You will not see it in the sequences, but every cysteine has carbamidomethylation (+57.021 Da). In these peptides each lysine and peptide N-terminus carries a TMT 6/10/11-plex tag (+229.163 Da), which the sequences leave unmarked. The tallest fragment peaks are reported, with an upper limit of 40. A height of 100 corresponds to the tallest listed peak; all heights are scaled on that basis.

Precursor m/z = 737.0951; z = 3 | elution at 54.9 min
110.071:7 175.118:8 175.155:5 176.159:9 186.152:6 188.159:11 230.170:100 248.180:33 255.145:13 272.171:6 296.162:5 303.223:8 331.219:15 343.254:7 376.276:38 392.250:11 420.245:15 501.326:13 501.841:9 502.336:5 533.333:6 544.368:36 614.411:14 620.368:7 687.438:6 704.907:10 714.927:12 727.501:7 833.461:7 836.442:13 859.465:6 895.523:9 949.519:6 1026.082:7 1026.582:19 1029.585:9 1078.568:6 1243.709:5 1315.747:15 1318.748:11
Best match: W(+3.99)LSSEIEETKPAK
Conf.: good, 90%
Next best: none in contention
Explained intensity: 51%
Bond coverage: 9 of 12
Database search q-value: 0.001
Species: Mus musculus
Precursor neutral mass: 2208.263 Da
Peak identities:
376.276 → y1
544.368 → y3
501.841 → y5(2+)
687.438 → y8(2+)
895.523 → y12(2+)
420.245 → b1
533.333 → b2
620.368 → b3
836.442 → b5
949.519 → b6
1078.568 → b7
833.461 → b10(2+)
1243.709 → y7-NH3
392.250 → a1
230.170 → intact tag

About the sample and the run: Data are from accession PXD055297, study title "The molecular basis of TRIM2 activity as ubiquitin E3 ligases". Organisms in this study: Homo sapiens and Mus musculus. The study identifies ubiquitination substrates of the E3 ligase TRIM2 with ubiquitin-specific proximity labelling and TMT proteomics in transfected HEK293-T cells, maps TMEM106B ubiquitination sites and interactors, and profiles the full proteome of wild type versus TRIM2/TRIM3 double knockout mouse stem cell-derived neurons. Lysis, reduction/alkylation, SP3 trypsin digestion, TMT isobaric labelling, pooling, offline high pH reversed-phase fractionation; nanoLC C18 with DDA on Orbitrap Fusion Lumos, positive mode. Sample conditions: method: TMT isobaric labelling, high pH reversed-phase fractionation, nanoLC-MS/MS DDA; fraction: fraction 3. Protease for the digest: trypsin. Peptides were fragmented with HCD.